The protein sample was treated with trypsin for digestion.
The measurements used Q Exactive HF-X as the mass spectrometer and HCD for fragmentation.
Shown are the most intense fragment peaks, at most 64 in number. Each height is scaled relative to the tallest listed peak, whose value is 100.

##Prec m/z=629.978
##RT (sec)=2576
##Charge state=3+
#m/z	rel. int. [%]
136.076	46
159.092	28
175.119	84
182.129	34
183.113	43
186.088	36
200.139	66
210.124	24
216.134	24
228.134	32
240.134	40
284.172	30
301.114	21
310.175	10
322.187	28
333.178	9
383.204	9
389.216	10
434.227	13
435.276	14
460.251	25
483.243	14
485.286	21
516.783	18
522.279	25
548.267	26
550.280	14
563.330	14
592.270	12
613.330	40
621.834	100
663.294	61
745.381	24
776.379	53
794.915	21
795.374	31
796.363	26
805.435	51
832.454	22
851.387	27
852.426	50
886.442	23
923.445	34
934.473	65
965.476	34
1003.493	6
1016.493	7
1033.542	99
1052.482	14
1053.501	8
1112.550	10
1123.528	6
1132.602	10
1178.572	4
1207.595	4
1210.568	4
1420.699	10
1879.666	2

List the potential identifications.
GRPPNVGSAEFLDNTDAK
Reliability: almost certain, 99%

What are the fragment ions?
333.178 -> y3 | 434.227 -> y4 | 548.267 -> y5 | 663.294 -> y6 | 776.379 -> y7 | 923.445 -> y8 | 1052.482 -> y9 | 1123.528 -> y10 | 1210.568 -> y11 | 522.279 -> b5 | 383.204 -> b8^2+ | 965.476 -> b10 | 483.243 -> b10^2+ | 1112.550 -> b11 | 613.330 -> b12^2+ | 200.139 -> y2-18

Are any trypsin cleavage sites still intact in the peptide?
No missed sites.

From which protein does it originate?
Bromodomain adjacent to zinc finger domain protein 2B (Baz2b, A2AUY4), residues 784 to 801.

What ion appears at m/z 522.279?
m/z 522.279 is labelled b5, which refers to the first 5 residues (GRPPN), charge 1+.